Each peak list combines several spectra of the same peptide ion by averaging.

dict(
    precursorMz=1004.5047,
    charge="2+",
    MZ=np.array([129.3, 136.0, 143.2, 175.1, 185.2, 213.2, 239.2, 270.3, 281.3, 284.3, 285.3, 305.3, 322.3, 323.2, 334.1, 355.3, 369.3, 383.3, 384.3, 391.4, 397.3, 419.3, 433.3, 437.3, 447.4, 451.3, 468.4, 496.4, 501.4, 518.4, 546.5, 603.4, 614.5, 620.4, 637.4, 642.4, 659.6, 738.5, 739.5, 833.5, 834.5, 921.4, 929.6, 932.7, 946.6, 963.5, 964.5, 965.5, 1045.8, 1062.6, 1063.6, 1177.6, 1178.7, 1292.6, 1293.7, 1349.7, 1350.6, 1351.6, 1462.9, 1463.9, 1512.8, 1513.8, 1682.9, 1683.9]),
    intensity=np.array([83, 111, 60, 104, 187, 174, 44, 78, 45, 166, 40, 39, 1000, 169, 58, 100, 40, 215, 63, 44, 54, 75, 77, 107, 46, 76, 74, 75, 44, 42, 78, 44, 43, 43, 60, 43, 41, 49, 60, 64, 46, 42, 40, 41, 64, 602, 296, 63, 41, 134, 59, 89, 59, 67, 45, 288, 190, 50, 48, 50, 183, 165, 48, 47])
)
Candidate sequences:
#1 IVIGLYGDDVPQTAEN[+0.9840]FR, almost certain
Chemical formula: C90H138N22O30 | Calculated mass: 2006.9949 Da | Cleavages seen: 14 of 17 | Residues the ladder does not order: I1-V2, P11-Q12, A14-E15
Peak labels:
- Y immonium, 136.0
- y1, 175.1
- a2, 185.2
- b2, 213.2
- y2-NH3, 305.3
- y2, 322.3
- a4, 355.3
- b4, 383.3
- b4 isotope, 384.3
- y3-H2O, 419.3
- y3, 437.3
- a5, 468.4
- b5, 496.4
- y5-NH3, 620.4
- y5, 637.4
- b6-NH3, 642.4
- b6, 659.6
- y6, 738.5
- b9-NH3, 929.6
- b9, 946.6
- y8, 963.5
- y8 isotope, 964.5
- y9, 1062.6
- y9 isotope, 1063.6
- y10, 1177.6
- y10 isotope, 1178.7
- y11, 1292.6
- y11 isotope, 1293.7
- y12, 1349.7
- y12 isotope, 1350.6
- y13, 1512.8
- y13 isotope, 1513.8
- y15, 1682.9
- y15 isotope, 1683.9

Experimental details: Sample from Zea mays. Ion dissociation was performed by HCD. Low-resolution MS/MS; allow 0.5 m/z on fragment masses.